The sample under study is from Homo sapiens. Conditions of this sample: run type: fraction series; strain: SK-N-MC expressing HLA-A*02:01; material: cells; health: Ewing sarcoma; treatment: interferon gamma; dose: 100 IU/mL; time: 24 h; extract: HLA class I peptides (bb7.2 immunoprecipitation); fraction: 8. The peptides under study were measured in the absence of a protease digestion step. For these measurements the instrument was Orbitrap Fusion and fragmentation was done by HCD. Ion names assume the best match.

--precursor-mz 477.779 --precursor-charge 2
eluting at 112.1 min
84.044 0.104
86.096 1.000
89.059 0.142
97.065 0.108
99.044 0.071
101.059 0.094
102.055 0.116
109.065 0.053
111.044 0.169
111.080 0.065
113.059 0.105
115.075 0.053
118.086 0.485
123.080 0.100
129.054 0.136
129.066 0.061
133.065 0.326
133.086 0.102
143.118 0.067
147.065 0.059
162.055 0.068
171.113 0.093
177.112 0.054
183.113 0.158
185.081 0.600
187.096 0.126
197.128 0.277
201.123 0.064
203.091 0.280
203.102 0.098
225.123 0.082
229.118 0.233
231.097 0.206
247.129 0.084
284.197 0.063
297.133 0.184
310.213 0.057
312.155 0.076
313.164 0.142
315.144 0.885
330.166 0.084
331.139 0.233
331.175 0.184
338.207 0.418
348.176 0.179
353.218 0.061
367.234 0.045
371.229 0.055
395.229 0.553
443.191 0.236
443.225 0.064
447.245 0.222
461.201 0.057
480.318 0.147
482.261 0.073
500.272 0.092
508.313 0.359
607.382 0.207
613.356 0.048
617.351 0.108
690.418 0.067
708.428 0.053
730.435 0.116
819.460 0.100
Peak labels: 118.09 y1 +V, 247.13 y2 +E, 348.18 y3 +T, 447.25 y4 +V, 617.35 y6 +GL, 730.44 y7 +L, 225.12 b2 +[Gln->pyro-Glu]-QI, 338.21 b3 +L, 395.23 b4 +G, 508.31 b5 +L, 607.38 b6 +V, 708.43 b7 +T, 229.12 y2-H2O, 330.17 y3-H2O, 690.42 b7-H2O, 819.46 b8-H2O, 84.04 a1, 197.13 a2, 310.21 a3, 367.23 a4, 480.32 a5, 143.12 internal LG-CO, 171.11 internal LG, 183.11 internal VT-H2O, 201.12 internal VT, 203.10 internal TE-CO, 231.10 internal TE, 284.20 internal ILG, 371.23 internal GLVT, 86.10 imm(L/I), 102.06 imm(E)
First choice: [Gln->pyro-Glu]-QILGLVTEV (0.99)
Mods: cyclisation to pyroglutamate on the N-terminus | Calculated mass: 953.5433 Da | Explained intensity: 54% | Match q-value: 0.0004 | From protein: Transmembrane protein 164 (TMEM164, Q5U3C3) | Position in protein: 225-233 | Precursor neutral mass: 953.543 Da | Residues whose order the peaks leave open: Q1-I2